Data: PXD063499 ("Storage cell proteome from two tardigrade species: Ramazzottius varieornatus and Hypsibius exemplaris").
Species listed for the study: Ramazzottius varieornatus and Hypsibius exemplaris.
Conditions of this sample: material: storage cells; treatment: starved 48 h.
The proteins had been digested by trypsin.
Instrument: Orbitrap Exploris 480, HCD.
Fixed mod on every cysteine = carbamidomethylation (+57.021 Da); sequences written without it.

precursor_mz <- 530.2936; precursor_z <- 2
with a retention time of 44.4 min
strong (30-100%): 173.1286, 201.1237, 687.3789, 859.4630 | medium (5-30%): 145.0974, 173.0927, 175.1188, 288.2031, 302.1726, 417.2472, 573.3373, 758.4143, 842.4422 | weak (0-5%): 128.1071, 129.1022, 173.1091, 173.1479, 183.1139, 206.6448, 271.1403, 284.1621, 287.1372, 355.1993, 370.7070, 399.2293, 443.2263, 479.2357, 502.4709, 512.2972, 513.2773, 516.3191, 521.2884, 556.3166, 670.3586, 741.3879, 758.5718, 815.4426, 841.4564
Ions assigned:
175.1188: y1+
288.2031: y2+
417.2472: y3+
516.3191: y4+
573.3373: y5+
687.3789: y6+
758.4143: y7+
859.4630: y8+
201.1237: b2+
302.1726: b3+
399.2293: y3-H2O+
556.3166: y5-NH3+
670.3586: y6-NH3+
741.3879: y7-NH3+
370.7070: y7-H2O++
841.4564: y8-H2O+
842.4422: y8-NH3+
183.1139: b2-H2O+
284.1621: b3-H2O+
355.1993: b4-H2O+
173.1286: a2+
521.2884: precursor-H2O++
145.0974: int. TA-CO
173.0927: int. TA
271.1403: int. NGV
287.1372: int. TAN
Possible peptides: {"TVTANGVEIR": 0.99}
Mods: none | Formula: C44H78N14O16 | Share of listed intensity explained: 93% | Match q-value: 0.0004 | Protein match: Voltage-dependent anion-selective channel protein 2 (BV898_09563, A0A1W0WM24) | Protein positions: 71-80 | Species: Hypsibius exemplaris | Measured neutral mass: 1058.573 Da | Residues the ladder does not order: T1-V2